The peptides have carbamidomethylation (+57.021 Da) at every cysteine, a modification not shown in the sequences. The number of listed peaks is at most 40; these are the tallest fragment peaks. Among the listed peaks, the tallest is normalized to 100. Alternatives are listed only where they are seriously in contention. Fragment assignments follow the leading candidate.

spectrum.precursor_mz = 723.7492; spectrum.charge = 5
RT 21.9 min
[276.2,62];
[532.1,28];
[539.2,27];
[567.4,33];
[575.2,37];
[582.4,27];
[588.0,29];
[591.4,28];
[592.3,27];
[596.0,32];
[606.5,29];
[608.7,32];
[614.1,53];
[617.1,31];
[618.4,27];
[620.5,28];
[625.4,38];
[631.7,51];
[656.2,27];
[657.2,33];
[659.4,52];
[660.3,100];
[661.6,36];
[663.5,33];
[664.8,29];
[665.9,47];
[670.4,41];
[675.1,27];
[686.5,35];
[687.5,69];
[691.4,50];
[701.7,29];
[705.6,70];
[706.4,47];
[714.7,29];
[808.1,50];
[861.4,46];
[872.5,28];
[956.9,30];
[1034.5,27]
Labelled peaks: 276.2 is y2 +TR; 861.4 is y7; 808.1 is y17(2+); 582.4 is y18(3+) +E; 567.4 is b5; 1034.5 is b9; 714.7 is b13(2+); 872.5 is y18(2+) or b16(2+)
Peptide: NEGHEEKPLPPAQSQTQEGGPAAGKASGADQRDTR
Conf.: 90%
Elemental formula: C147H236N50O57
Calculated monoisotopic mass: 3613.7105 Da
Bond coverage: 7 of 34
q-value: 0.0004
Observed mass: 3613.710 Da

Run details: Sample species: Mus musculus. C2C12 myotube nuclear extracts incubated with His-tagged PGC-1α CTD (or no bait), RNase A or RNasin pretreatment; His pull-down, TCA precipitation, trypsin digest, C18 cleanup; nanoLC-MS/MS DDA on Orbitrap Fusion Lumos; Progenesis export. The protease used was trypsin. MS2 resolution: low (0.5 m/z tolerance).